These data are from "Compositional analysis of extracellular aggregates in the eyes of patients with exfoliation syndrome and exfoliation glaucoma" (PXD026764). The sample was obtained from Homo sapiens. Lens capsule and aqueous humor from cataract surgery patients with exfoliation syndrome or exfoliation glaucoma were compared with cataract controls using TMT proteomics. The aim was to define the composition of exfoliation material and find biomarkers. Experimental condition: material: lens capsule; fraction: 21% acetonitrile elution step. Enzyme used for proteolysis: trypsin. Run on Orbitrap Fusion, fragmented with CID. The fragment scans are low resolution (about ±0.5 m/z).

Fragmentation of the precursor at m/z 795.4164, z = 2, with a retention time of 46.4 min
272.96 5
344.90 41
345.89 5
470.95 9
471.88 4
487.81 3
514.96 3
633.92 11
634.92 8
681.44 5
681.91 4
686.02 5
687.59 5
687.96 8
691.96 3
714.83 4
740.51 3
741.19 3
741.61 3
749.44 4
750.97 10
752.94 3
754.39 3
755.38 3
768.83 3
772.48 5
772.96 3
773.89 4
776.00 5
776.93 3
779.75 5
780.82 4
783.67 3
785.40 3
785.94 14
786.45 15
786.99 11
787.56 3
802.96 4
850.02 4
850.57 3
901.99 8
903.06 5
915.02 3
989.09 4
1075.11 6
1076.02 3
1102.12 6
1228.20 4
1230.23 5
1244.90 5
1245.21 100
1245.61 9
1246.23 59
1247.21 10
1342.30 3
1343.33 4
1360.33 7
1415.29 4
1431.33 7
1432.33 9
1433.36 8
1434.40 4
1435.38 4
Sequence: [TMT6plex]-DGLC[Carbamidomethyl]QVSLQQGR (very strong, 99%)
Elemental formula: C62[13C]4H113N20[15N]O22S
Calculated mass: 1588.8194 Da
Mass error: -0.7 ppm
Share of listed intensity explained: 41%
Backbone bonds with an ion: 9 of 11
Taxon: Homo sapiens
Measured neutral mass: 1588.818 Da
Cleavage: one end was not made by the enzyme
Marked peaks:
272.96 5 ?
344.90 41 b1
345.89 5 ?
470.95 9 y4-NH3
471.88 4 ?
487.81 3 y4
514.96 3 b3
633.92 11 ?
634.92 8 ?
681.44 5 ?
681.91 4 ?
686.02 5 ?
687.59 5 ?
687.96 8 y6
691.96 3 ?
714.83 4 ?
740.51 3 ?
741.19 3 ?
741.61 3 ?
749.44 4 ?
750.97 10 ?
752.94 3 ?
754.39 3 ?
755.38 3 ?
768.83 3 ?
772.48 5 ?
772.96 3 ?
773.89 4 ?
776.00 5 ?
776.93 3 ?
779.75 5 ?
780.82 4 ?
783.67 3 ?
785.40 3 ?
785.94 14 ?
786.45 15 ?
786.99 11 ?
787.56 3 ?
802.96 4 b5
850.02 4 ?
850.57 3 ?
901.99 8 b6
903.06 5 b6 iso1
915.02 3 y8
989.09 4 b7
1075.11 6 y9
1076.02 3 y9 iso1
1102.12 6 b8
1228.20 4 y11-NH3
1230.23 5 b9
1244.90 5 ?
1245.21 100 y11
1245.61 9 ?
1246.23 59 ?
1247.21 10 ?
1342.30 3 ?
1343.33 4 ?
1360.33 7 ?
1415.29 4 b11
1431.33 7 ?
1432.33 9 ?
1433.36 8 ?
1434.40 4 ?
1435.38 4 ?